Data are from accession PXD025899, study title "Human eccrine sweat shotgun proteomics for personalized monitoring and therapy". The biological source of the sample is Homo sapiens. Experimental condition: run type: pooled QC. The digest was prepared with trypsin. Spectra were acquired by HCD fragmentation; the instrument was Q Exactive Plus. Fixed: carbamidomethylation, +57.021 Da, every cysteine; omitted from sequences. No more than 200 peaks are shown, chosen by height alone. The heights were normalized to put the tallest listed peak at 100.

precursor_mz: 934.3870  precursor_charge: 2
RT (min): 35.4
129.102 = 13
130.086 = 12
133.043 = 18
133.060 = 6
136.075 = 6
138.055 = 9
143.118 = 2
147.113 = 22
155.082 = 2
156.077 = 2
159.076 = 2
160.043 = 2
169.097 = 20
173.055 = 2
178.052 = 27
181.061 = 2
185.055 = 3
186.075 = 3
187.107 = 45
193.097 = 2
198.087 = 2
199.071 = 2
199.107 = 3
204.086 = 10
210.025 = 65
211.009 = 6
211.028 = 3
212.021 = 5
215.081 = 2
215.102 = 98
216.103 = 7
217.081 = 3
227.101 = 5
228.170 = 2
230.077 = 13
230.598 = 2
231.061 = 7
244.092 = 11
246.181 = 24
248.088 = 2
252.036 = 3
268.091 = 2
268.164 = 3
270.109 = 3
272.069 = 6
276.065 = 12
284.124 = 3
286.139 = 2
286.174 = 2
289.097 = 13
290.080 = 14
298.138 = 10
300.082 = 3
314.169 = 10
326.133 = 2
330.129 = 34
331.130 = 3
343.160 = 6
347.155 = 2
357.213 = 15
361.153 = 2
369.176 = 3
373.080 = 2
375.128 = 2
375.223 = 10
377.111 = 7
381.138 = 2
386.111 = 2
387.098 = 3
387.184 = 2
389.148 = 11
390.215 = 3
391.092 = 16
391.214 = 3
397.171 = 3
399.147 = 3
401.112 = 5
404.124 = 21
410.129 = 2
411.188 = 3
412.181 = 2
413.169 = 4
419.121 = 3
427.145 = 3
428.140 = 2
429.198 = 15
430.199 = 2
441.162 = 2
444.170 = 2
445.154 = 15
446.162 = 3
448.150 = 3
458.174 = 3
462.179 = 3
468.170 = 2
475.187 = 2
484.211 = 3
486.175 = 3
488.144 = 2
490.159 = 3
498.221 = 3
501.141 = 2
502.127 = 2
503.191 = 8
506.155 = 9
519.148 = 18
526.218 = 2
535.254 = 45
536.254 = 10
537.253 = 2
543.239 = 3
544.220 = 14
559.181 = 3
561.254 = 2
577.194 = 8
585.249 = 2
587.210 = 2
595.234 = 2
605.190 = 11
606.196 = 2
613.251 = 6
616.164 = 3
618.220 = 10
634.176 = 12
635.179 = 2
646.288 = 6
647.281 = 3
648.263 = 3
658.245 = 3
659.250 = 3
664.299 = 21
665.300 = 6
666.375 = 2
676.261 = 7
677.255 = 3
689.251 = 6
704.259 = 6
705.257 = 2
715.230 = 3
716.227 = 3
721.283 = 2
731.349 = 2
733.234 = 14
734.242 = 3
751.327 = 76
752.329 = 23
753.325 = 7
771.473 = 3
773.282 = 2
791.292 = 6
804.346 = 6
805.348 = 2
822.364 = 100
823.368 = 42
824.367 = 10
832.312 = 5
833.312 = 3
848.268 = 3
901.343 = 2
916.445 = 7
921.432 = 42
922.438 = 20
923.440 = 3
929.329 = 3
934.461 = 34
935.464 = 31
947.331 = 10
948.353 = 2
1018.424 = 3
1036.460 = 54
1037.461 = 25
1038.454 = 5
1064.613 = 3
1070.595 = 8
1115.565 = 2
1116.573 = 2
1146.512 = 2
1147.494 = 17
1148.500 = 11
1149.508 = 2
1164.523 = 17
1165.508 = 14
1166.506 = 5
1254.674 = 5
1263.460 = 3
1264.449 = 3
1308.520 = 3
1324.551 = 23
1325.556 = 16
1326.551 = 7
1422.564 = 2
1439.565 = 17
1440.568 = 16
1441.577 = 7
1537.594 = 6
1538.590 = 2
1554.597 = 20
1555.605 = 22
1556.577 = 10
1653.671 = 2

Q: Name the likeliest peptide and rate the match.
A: VDVDDCQDVASECEVK
Confidence: confident
Other possibilities: none close

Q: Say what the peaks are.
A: 147.113 y1; 246.181 y2; 375.223 y3; 535.254 y4; 664.299 y5; 751.327 y6; 822.364 y7; 921.432 y8; 1036.460 y9; 1164.523 y10; 1324.551 y11; 1439.565 y12; 1554.597 y13; 1653.671 y14; 215.102 b2; 314.169 b3; 429.198 b4; 544.220 b5; 704.259 b6; 832.312 b7; 947.331 b8; 129.102 y1-18; 130.086 y1-17; 228.170 y2-18; 357.213 y3-18; 646.288 y5-18; 804.346 y7-18; 1146.512 y10-18; 1147.494 y10-17; 411.188 b4-18; 526.218 b5-18; 929.329 b8-18; 187.107 a2; 286.174 a3; 676.261 a6; 159.076 internal AS; 199.071 internal SE-18; 217.081 internal SE; 231.061 internal DD; 244.092 internal QD; 272.069 internal EC-18; 276.065 internal DC; 286.139 internal DVA; 289.097 internal CQ; 290.080 internal EC; 330.129 internal DVD; 343.160 internal QDV; 377.111 internal SEC; 387.184 internal VASE; 389.148 internal CEV; 391.092 internal DDC; 401.112 internal ECE-18; 404.124 internal DCQ; 419.121 internal ECE; 445.154 internal DVDD; 448.150 internal ASEC; 490.159 internal VDDC; 503.191 internal CQDV; 506.155 internal SECE; 519.148 internal DDCQ; 133.043 imm(C(cam)); 216.103 b2 isotope; 331.130 internal DVD isotope; 430.199 b4 isotope; 446.162 internal DVDD isotope; 536.254 y4 isotope; 537.253 y4 2nd isotope; 665.300 y5 isotope; 705.257 b6 isotope; 752.329 y6 isotope; 805.348 y7-18 isotope; 823.368 y7 isotope; 824.367 y7 2nd isotope; 833.312 b7 isotope; 922.438 y8 isotope; 923.440 y8 2nd isotope; 1037.461 y9 isotope; 1148.500 y10-17 isotope; 1149.508 y10-17 2nd isotope; 1325.556 y11 isotope; 1326.551 y11 2nd isotope; 1440.568 y12 isotope; 1441.577 y12 2nd isotope; 1555.605 y13 isotope

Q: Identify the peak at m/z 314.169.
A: Identity of m/z 314.169: b3 - the first 3 residues (VDV), charge 1+.

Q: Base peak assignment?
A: m/z 822.364 is assigned as y7, that is, the last 7 residues (ASECEVK), charge 1+.

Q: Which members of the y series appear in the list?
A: y1, y2, y3, y4, y5, y6, y7, y8, y9, y10, y11, y12, y13 and y14.

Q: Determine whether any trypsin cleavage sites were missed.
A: Zero missed sites.